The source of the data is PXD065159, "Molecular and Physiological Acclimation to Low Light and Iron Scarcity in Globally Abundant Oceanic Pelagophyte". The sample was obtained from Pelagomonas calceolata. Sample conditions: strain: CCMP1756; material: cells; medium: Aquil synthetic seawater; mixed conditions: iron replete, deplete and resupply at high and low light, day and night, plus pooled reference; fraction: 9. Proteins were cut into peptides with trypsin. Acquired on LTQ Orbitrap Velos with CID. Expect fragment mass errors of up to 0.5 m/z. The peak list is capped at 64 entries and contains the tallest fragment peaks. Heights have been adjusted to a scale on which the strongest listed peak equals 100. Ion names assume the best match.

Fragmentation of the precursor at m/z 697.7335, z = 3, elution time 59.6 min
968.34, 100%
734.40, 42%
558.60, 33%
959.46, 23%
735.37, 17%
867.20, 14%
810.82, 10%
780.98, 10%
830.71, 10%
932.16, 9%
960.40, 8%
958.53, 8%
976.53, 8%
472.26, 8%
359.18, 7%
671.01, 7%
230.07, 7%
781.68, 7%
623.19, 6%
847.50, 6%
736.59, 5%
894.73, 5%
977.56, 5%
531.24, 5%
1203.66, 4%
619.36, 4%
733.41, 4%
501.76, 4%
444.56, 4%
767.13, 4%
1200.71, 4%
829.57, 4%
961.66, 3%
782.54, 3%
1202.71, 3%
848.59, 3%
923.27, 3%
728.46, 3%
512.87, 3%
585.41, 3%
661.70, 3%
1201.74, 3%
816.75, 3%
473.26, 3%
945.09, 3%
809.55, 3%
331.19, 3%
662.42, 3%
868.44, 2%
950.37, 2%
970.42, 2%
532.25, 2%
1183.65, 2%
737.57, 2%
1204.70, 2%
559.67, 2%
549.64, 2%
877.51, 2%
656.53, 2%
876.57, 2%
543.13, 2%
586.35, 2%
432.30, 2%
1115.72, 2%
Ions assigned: 432.30 -> y3 +QER; 531.24 -> y4 +V; 501.76 -> y6²⁺ +NK[TMT6plex]; 1115.72 -> y7 +L; 558.60 -> y7²⁺; 810.82 -> y11²⁺; 867.20 -> y12²⁺ +L; 359.18 -> b1 +[TMT6plex]-E; 472.26 -> b2 +L; 619.36 -> b3 +F; 734.40 -> b4 +D; 847.50 -> b5 +I; 976.53 -> b6 +E; 1203.66 -> b8 +LN; 780.98 -> b9²⁺ +K[TMT6plex]; 830.71 -> b10²⁺ +V; 894.73 -> b11²⁺ +Q; 959.46 -> b12²⁺ +E; 829.57 -> b5-H2O; 958.53 -> b6-H2O; 331.19 -> a1; 473.26 -> b2+i; 532.25 -> y4+i; 735.37 -> b4+i; 848.59 -> b5+i; 977.56 -> b6+i; 1204.70 -> b8+i
Sequence: [TMT6plex]-ELFDIELNK[TMT6plex]VQER (99%)
Modifications: a TMT 6/10/11-plex tag on the N-terminus and a TMT 6/10/11-plex tag on K9; Error: +0.4 ppm; Share of listed intensity explained: 52%; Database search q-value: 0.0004; Species: Pelagomonas calceolata; Neutral mass: 2090.179 Da